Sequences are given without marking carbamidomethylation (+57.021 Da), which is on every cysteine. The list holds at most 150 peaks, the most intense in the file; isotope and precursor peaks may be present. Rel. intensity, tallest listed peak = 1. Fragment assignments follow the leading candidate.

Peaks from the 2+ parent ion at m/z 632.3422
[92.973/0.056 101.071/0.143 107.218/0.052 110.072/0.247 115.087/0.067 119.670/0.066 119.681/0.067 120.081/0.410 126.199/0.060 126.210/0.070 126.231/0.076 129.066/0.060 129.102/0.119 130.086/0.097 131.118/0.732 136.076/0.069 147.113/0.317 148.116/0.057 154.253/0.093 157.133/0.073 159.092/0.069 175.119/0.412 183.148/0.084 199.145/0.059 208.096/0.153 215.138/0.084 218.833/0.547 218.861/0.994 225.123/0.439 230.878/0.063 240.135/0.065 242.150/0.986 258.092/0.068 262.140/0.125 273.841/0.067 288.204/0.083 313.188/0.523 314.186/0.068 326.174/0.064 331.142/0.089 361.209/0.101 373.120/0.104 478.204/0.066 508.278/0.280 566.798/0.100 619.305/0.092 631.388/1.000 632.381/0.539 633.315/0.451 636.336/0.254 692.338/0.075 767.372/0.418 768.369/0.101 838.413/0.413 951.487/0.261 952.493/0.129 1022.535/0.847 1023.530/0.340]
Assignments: y1 at 147.113, y2 at 262.140, y3 at 361.209, y4 at 508.278, y5 at 636.336, y6 at 767.372, y7 at 838.413, y9 at 1022.535, b2 at 242.150, b3 at 313.188, y1-H2O at 129.102, y1-NH3 at 130.086, y5-NH3 at 619.305, y10-H2O++ at 566.798, b2-NH3 at 225.123, internal AMQ at 331.142, imm. Q at 101.071, imm. F at 120.081, y1 isotope at 148.116, y6 isotope at 768.369, y9 isotope at 1023.530
Assignment: LQALAMQFVDK
Confidence: very high, 99%
Formula: C57H94N14O16S
Error: +0.4 ppm
Intensity explained: 46%
Cleavages seen: 9 of 10
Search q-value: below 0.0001
From protein: Eukaryotic translation initiation factor 3 subunit C (eIF3c, A1ZAX1)
Position in protein: 818-828
Protein's organism: Drosophila melanogaster
Neutral mass: 1262.670 Da
Residues the ladder does not order: L1-Q2

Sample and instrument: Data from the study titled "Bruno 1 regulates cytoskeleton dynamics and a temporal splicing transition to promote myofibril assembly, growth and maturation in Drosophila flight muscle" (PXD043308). The sample was sourced from Drosophila melanogaster. Digestion was done with trypsin. For these measurements the instrument was Q Exactive HF and fragmentation was done by HCD.